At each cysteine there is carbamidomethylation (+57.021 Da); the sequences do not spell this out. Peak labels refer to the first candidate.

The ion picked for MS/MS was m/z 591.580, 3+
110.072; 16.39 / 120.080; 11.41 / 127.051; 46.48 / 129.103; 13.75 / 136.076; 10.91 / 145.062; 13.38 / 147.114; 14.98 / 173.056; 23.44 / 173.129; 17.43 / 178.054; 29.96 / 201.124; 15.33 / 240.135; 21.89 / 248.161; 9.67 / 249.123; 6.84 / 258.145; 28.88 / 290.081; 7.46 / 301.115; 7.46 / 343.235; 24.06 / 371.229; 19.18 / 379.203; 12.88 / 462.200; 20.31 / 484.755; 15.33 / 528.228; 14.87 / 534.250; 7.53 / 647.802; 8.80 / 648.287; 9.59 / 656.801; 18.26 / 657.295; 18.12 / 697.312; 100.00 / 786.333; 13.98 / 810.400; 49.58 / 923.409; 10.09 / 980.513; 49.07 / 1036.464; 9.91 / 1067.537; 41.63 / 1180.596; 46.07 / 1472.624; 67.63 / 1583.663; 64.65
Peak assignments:
- imm(H), 110.072
- imm(F), 120.080
- y1-H2O, 129.103
- imm(Y), 136.076
- a2, 145.062
- y1, 147.114
- b2, 173.056
- y2, 248.161
- b3, 301.115
- y3, 379.203
- y7^2+, 462.200
- y10-H2O^2+, 647.802
- y10-NH3^2+, 648.287
- y10^2+, 656.801
- y5, 657.295
- y6, 786.333
- y11, 1472.624
- y12-NH3, 1583.663
Best candidate: GDQCEFLHEYDMTK
Confidence: 99%
Formula: C75H109N19O27S2; Theoretical neutral mass: 1771.7182 Da; Protein: Cleavage and polyadenylation specificity factor subunit 4 (CPSF4, O95639); Protein positions: 79-92; Precursor neutral mass: 1771.718 Da; Order taken from the database: G1-D2, E5-L7, Y10-D11

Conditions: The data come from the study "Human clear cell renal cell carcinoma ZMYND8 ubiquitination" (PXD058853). The material is from Homo sapiens. The study asks how the ubiquitin ligase adaptor SPOP modifies ZMYND8 in clear cell renal cell carcinoma and drives mTOR inhibitor resistance. For this dataset, tagged ZMYND8 was co-expressed with ubiquitin and SPOP in 293T cells and immunopurified (anti-HA or anti-Flag) to map ubiquitination sites. The sample: strain: HEK293T; material: cell lysate immunoprecipitate; genotype: overexpression of tagged ZMYND8, ubiquitin and SPOP. The protein sample was treated with trypsin for digestion. Instrument for these spectra: LTQ Orbitrap Elite. These are deconvoluted peaks, so an ion of higher charge, the precursor included, can appear at its 1+ m/z.